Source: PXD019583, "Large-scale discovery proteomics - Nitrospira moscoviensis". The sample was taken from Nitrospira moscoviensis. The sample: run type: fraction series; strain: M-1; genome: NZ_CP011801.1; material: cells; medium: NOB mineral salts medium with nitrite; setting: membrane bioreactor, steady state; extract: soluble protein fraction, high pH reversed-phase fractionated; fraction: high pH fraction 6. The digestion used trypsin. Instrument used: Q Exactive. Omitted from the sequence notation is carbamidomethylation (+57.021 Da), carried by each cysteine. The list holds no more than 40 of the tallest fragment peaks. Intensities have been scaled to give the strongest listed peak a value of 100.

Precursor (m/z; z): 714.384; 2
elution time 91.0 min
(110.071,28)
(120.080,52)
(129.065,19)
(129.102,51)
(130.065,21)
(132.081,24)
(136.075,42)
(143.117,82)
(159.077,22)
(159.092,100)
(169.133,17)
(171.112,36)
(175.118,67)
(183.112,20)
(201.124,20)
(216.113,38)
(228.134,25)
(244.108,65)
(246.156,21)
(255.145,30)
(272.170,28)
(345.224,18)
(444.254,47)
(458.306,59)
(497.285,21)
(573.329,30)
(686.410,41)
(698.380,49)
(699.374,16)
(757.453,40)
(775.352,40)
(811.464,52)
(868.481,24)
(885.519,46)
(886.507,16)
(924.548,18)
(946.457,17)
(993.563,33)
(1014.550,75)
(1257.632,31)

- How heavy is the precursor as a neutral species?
  1426.753 Da, which is the difference m/z − 1.00728 multiplied by 2.

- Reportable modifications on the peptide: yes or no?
  The answer is no.

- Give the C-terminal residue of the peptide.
  That is arginine (R).

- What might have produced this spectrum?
  AVGWEQALDLVAR
Posterior probability: 99%

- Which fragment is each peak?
  143.12 = a2, 159.09 = immonium W, 171.11 = b2, 175.12 = y1, 216.11 = internal-GW-CO, 228.13 = b3, 244.11 = internal-GW, 246.16 = y2, 345.22 = y3, 458.31 = y4, 573.33 = y5, 686.41 = y6, 757.45 = y7, 868.48 = y8-NH3, 885.52 = y8, 1014.55 = y9, 1257.63 = y11

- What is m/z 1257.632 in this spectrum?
  mz=1257.632; ion=y11; description=the last 11 residues (GWEQALDLVAR), charge 1+